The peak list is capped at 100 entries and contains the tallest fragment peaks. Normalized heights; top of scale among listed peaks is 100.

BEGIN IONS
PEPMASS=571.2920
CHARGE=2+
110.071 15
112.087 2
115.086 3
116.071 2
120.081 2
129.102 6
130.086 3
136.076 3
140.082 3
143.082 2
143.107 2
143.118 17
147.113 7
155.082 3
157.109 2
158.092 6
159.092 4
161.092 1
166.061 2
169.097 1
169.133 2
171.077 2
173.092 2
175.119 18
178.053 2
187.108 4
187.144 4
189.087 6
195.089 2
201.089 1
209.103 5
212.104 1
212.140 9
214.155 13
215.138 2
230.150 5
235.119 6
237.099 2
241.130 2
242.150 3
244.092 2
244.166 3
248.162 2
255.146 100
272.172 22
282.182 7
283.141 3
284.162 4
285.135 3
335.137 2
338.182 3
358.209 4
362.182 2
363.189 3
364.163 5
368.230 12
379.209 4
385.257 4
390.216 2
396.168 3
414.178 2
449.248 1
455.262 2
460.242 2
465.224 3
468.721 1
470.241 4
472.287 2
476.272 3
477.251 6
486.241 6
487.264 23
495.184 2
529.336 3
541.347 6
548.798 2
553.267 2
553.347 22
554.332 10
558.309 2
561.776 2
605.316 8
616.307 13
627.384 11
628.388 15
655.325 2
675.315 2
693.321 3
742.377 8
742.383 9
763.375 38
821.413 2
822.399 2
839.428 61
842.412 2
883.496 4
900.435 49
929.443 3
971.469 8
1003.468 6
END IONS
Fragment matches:
  175.119 y1
  390.216 y3
  487.264 y4
  616.307 y5
  763.375 y6
  900.435 y7
  971.469 y8
  486.241 y8 2+
  242.150 b2
  379.209 b3
  655.325 b5
  157.109 y1-H2O
  158.092 y1-NH3
  470.241 y4-NH3
  143.118 a1
  214.155 a2
  396.168 internal-HFE-H2O
  414.178 internal-HFE
  110.071 imm H
  112.087 imm R-NH3
  120.081 imm F
Peptide: [Carbamidomethyl]-LAHFEPSQR (prob. 0.80) / anything else (prob. 0.20)
Precursor neutral mass: 1140.569 Da

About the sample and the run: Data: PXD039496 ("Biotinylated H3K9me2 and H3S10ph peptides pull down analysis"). Material from Mus musculus was analysed. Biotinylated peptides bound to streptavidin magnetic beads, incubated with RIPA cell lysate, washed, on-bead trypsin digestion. The digestion used trypsin. These spectra were measured on Orbitrap Fusion Lumos. Note that fragments of known charge are reported as if singly charged.